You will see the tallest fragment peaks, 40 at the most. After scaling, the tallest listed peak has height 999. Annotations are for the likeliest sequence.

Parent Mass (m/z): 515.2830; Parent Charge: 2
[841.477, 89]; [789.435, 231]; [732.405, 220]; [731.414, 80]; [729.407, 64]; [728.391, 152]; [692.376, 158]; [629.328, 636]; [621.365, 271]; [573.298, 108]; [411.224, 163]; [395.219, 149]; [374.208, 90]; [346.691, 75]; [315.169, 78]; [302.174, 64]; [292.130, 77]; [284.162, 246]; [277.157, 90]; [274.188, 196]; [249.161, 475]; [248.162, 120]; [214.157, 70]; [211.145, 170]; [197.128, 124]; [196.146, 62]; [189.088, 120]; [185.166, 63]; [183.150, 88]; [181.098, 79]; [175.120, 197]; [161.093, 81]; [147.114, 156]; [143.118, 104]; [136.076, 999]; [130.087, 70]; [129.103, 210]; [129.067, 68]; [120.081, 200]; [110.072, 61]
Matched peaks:
629.328 → y5
284.162 → b3-18
175.120 → y1
274.188 → y2
728.391 → y6
189.088 → b2
841.477 → y7
161.093 → a2
315.169 → y5^2
302.174 → b3
Candidate sequences: {"TSIVPEEVR": "very high, 99%"}
Mods: none
Theoretical neutral mass: 1028.5502 Da
Precursor mass error: +1.2 ppm
Share of listed intensity explained: 28%
Backbone bonds with an ion: 5 of 8
Measured neutral mass: 1028.551 Da

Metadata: The protease here was trypsin. Fragmentation mode: HCD.